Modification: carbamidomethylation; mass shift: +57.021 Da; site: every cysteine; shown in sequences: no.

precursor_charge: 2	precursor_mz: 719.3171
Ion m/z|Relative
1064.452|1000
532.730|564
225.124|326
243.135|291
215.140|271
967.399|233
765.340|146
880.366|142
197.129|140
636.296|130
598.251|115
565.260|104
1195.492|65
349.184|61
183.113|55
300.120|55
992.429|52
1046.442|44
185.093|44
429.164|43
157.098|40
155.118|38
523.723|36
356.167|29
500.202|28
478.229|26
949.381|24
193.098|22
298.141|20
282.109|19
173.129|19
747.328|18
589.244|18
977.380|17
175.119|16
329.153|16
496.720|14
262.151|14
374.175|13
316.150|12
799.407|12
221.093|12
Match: (ac)-SLMPSDEASESSR
ID confidence: almost certain
Calculated mass: 1436.6089 Da; Error: +7.4 ppm; Intensity explained: 90%; Bond coverage: 11 of 12; Protein: Voltage-dependent L-type calcium channel subunit beta-3 (CACNB3, P54284); Position in protein: 399-411; Organism: Homo sapiens; Precursor neutral mass: 1436.620 Da; Order not fixed by the main ion series: S1-L2
Fragment annotation:
  1064.452 y10
  532.730 y10^2
  225.124 b2-H2O
  243.135 b2
  215.140 a2
  967.399 y9
  765.340 y7
  880.366 y8
  636.296 y6
  598.251 y11^2
  565.260 y5
  1195.492 y11
  349.184 y3
  300.120 internal-PSD
  1046.442 y10-H2O
  185.093 internal-PS
  429.164 internal-PSDE
  157.098 internal-PS-CO
  523.723 y10-H2O^2
  356.167 b3-H2O
  500.202 internal-PSDEA
  478.229 y4
  949.381 y9-H2O
  282.109 internal-PSD-H2O
  747.328 y7-H2O
  589.244 y11-H2O^2
  175.119 y1
  262.151 y2
  374.175 b3

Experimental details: Derived from Homo sapiens. Fragmentation mode: HCD.